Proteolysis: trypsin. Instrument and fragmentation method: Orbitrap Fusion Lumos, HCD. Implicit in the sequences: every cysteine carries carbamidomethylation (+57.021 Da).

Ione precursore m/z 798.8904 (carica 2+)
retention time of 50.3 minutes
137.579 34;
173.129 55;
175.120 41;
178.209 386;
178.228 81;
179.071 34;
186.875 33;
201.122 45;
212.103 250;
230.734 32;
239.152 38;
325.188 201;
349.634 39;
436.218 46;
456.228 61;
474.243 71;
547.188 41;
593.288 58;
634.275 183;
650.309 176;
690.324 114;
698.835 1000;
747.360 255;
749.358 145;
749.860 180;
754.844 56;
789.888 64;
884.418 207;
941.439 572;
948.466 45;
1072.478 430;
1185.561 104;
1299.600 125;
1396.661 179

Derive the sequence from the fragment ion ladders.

For precursor m/z 798.8904 and charge 2+: neutral mass 1595.766 Da.

y ladder, read from the C-terminal end, beginning with water plus a proton (19.018):
y1 175.120: +156.102 = R
y? 474.243: +299.123 = an unassigned stretch
y? 634.275: +160.032 = C(+57.02)
y? 747.360: +113.085 = L/I
y? 884.418: +137.058 = H
y? 941.439: +57.021 = G
y? 1072.478: +131.039 = M
y? 1185.561: +113.083 = L/I
y? 1299.600: +114.039 = N
y? 1396.661: +97.061 = P
Going from the last y ion to the whole peptide (MH+): 200.11 = perhaps L/I + S, or T + V (order unknown)

These singly charged ions give only part of the sequence: [gap 200.11]PNLMGHLC[gap 299.123]R. Any L could be I.

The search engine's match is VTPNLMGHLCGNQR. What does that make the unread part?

VT accounts for the 200.11 gap (calc. 200.116).
GNQ accounts for the 299.123 gap (calc. 299.123).
Peptide mass: 1595.766 Da (calculated).

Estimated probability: 99%
Peak labels: a2 (173.129) | y1 (175.120) | b2 (201.122) | internal PN (212.103) | internal PNL (325.188) | internal PNLM (456.228) | y4 (474.243) | y10(2+) (593.288) | y5 (634.275) | y11(2+) (650.309) | y12-NH3(2+) (690.324) | y12(2+) (698.835) | y6 (747.360) | y13(2+) (749.358) | y13(2+) 13C (749.860) | prec-H2O(2+) (789.888) | y7 (884.418) | y8 (941.439) | y9 (1072.478) | y10 (1185.561) | y11 (1299.600) | y12 (1396.661)